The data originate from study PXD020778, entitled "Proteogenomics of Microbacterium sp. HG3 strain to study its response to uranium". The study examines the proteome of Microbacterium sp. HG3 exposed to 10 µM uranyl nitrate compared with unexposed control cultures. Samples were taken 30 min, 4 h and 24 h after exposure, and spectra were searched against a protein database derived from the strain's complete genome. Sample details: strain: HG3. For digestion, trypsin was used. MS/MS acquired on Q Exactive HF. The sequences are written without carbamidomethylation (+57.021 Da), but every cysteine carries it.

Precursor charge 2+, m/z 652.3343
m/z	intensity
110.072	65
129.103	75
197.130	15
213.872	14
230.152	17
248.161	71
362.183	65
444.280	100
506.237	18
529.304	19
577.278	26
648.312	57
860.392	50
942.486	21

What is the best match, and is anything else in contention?
[-17.0265]-QIHSGAAPDPVTK
Probability correct: 99%

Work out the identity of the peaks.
[(248.161, "y2"), (444.280, "y4"), (942.486, "y10"), (362.183, "b3"), (506.237, "b5"), (577.278, "b6"), (648.312, "b7"), (860.392, "b9"), (129.103, "y1-H2O"), (230.152, "y2-H2O"), (197.130, "a2"), (110.072, "immonium H")]

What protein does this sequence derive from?
Bifunctional o-acetylhomoserine/o-acetylserine sulfhydrylase (PWF71_10400, A0AAJ5SJU6, Microbacterium maritypicum), residues 13 to 25; it is shared, with other genes numbering 2.

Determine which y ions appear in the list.
y2, y4 and y10.

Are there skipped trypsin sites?
It has none.